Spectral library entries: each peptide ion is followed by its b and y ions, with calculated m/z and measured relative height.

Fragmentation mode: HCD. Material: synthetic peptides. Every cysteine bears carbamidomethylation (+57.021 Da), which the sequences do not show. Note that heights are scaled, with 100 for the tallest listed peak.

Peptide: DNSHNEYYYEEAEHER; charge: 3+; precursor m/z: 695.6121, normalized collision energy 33
175.119 : 23 y_1; 221.114 : 9 y_3 2+; 230.077 : 10 b_2;
285.635 : 3 y_4 2+; 304.162 : 16 y_2; 321.154 : 13 y_5 2+;
349.130 : 4 b_6 2+; 385.675 : 14 y_6 2+; 430.662 : 5 b_7 2+;
441.220 : 42 y_3; 450.196 : 10 y_7 2+; 454.168 : 14 b_4;
512.194 : 6 b_8 2+; 531.728 : 18 y_8 2+; 568.211 : 16 b_5;
570.263 : 46 y_4; 593.725 : 3 b_9 2+; 613.260 : 8 y_9 2+;
641.300 : 84 y_5; 658.247 : 4 b_10 2+; 694.791 : 4 y_10 2+;
697.254 : 51 b_6; 759.313 : 3 y_11 2+; 770.343 : 89 y_6;
816.334 : 7 y_12 2+; 860.317 : 87 b_7; 884.864 : 7 y_13 2+;
899.385 : 100 y_7; 928.380 : 4 y_14 2+; 1023.380 : 75 b_8;
1062.449 : 58 y_8; 1186.444 : 17 b_9; 1225.512 : 18 y_9;
1315.486 : 7 b_10; 1388.575 : 3 y_10; 1517.618 : 2 y_11

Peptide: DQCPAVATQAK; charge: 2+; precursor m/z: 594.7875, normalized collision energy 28
147.113 : 1 y_1; 218.150 : 2 y_2; 244.093 : 38 b_2;
346.208 : 2 y_3; 393.229 : 7 y_8 2+; 404.123 : 30 b_3;
447.256 : 5 y_4; 473.245 : 30 y_9 2+; 518.293 : 18 y_5;
537.274 : 1 y_10 2+; 572.213 : 1 b_5; 617.362 : 7 y_6;
671.282 : 2 b_6; 688.399 : 6 y_7; 785.452 : 100 y_8;
945.482 : 31 y_9

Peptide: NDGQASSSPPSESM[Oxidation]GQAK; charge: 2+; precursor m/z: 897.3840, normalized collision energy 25
147.113 : 2 y_1; 218.150 : 3 y_2; 230.077 : 5 b_2;
287.099 : 2 b_3; 346.208 : 1 y_3; 403.230 : 4 y_4;
415.157 : 14 b_4; 486.194 : 16 b_5; 524.242 : 2 y_10 2+;
550.265 : 2 y_5; 567.758 : 1 y_11 2+; 573.226 : 8 b_6;
637.297 : 8 y_6; 654.790 : 1 y_13 2+; 660.258 : 5 b_7;
690.309 : 1 y_14 2+; 747.290 : 16 b_8; 754.338 : 2 y_15 2+;
766.340 : 2 y_7; 782.849 : 8 y_16 2+; 840.362 : 1 y_17 2+;
844.343 : 1 b_9; 853.372 : 2 y_8; 941.396 : 1 b_10;
950.425 : 8 y_9; 1028.428 : 1 b_11; 1047.478 : 100 y_10;
1134.510 : 23 y_11; 1157.471 : 2 b_12; 1221.542 : 18 y_12;
1308.574 : 25 y_13; 1379.611 : 16 y_14; 1391.538 : 1 b_14;
1448.559 : 1 b_15; 1564.691 : 1 y_16; 1576.618 : 1 b_16;
1647.655 : 1 b_17

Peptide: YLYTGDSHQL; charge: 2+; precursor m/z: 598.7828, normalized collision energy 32
132.102 : 3 y_1; 260.160 : 8 y_2; 277.155 : 66 b_2;
397.219 : 21 y_3; 440.218 : 5 b_3; 484.251 : 21 y_4;
656.300 : 47 y_6; 713.314 : 2 b_6; 757.348 : 63 y_7;
920.411 : 100 y_8; 1033.495 : 13 y_9